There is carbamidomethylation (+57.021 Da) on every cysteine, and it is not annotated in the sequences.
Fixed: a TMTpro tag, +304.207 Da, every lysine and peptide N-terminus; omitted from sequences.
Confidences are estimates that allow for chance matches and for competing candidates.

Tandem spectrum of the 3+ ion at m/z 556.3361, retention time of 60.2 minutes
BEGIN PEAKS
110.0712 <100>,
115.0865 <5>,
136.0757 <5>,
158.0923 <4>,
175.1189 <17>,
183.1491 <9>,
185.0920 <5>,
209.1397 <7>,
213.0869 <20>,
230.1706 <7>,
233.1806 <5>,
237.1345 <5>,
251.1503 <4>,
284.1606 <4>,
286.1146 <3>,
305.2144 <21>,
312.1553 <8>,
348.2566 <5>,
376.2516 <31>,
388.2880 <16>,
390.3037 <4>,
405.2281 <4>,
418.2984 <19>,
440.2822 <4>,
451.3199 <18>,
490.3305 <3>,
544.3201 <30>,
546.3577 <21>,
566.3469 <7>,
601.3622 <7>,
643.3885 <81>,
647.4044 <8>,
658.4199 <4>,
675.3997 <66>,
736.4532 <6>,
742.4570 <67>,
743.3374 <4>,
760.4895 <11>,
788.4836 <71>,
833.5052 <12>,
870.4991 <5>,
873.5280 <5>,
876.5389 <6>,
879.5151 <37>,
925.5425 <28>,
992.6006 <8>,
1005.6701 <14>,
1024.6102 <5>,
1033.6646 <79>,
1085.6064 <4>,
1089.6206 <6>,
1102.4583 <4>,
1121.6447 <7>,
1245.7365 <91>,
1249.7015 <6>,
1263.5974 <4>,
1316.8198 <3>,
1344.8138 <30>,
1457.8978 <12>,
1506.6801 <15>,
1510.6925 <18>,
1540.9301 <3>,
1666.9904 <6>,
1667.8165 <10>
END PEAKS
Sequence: LQELHVVGAQLR, probability 99%
Modified residues: only the fixed ones
Monoisotopic mass: 1665.9851 Da
Precursor error: +0.8 ppm
Intensity explained: 56%
Bonds covered: 8 of 11
Protein match: Leucine rich repeat and Ig domain containing 2 (Lingo2, M0R752)
Residues: 299-310
Order not fixed by the main ion series: G8-L11
Peaks accounted for: y1 +R = 175.1189, y5 = 544.3201, y6 +V = 643.3885, y7 +V = 742.4570, y8 +H = 879.5151, y9 +L = 992.6006, y10 +E = 1121.6447, y11 +Q = 1249.7015, b1 +L = 418.2984, b2 +Q = 546.3577, b3 +E = 675.3997, b4 +L = 788.4836, b5 +H = 925.5425, b6 +V = 1024.6102, y1-NH3 = 158.0923, a1 = 390.3037, a3 = 647.4044, a4 = 760.4895, parent = 1666.9904, internal HV-CO = 209.1397, internal HV = 237.1345, internal LH = 251.1503, imm(H) = 110.0712, cleaved tag = 305.2144

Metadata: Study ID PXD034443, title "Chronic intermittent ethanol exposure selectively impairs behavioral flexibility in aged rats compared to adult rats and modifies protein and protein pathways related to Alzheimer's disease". Organism: Rattus norvegicus. Experimental condition: material: hippocampus; time: aged (70 weeks old at start); tmt mix: ethanol gavage and water gavage rats; fraction: 8. Protein cleavage by trypsin. Recorded on Q Exactive HF.